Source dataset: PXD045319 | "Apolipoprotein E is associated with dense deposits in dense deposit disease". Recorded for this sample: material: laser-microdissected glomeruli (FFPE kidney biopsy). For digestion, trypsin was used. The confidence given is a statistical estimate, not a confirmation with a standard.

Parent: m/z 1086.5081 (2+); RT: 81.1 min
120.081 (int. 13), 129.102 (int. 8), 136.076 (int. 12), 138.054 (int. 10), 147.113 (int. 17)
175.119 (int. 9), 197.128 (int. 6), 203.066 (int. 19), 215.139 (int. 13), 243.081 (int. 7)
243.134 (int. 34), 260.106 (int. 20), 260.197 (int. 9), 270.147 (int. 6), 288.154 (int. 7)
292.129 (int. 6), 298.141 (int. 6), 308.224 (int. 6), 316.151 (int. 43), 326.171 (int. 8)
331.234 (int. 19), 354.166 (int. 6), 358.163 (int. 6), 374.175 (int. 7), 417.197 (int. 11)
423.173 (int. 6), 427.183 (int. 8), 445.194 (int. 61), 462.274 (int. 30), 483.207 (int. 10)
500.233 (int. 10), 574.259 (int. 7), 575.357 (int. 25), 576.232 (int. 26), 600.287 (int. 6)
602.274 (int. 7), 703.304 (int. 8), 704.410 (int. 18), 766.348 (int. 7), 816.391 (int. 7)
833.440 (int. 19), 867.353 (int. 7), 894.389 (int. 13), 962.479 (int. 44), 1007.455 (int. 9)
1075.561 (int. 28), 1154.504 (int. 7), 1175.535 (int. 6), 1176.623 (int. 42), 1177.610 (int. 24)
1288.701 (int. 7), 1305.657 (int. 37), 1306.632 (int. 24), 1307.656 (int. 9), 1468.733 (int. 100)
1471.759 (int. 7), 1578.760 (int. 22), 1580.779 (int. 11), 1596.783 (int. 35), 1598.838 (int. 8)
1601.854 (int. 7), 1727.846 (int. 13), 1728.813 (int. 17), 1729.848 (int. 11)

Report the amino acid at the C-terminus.
Lysine, K.

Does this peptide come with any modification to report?
Yes, list deamidation on Q11.

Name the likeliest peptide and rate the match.
1. SDLEMQYETLQ[Deamidated]EELMALK (0.99)

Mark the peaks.
  129.102 y1-H2O
  136.076 imm. Y
  147.113 y1
  197.128 internal-TL-H2O
  203.066 b2
  215.139 internal-TL
  243.134 internal-LE
  260.106 internal-MQ
  260.197 y2
  288.154 a3
  292.129 internal-QY
  298.141 b3-H2O
  316.151 b3
  331.234 y3
  358.163 internal-DLE
  374.175 internal-LEM
  417.197 a4
  427.183 b4-H2O
  445.194 b4
  462.274 y4
  575.357 y5
  576.232 b5
  704.410 y6
  833.440 y7
  867.353 b7
  962.479 y8
  1075.561 y9
  1176.623 y10
  1305.657 y11
  1468.733 y12
  1578.760 y13-H2O
  1596.783 y13
  1727.846 y14

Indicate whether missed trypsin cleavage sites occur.
No site was missed.

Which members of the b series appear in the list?
b2, b3, b4, b5 and b7.

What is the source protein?
Keratin, type I cytoskeletal 9 (KRT9, P35527), residues 272 to 289.

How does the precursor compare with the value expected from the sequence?
The m/z should be 1086.5080 in theory, so the error is +0.1 ppm.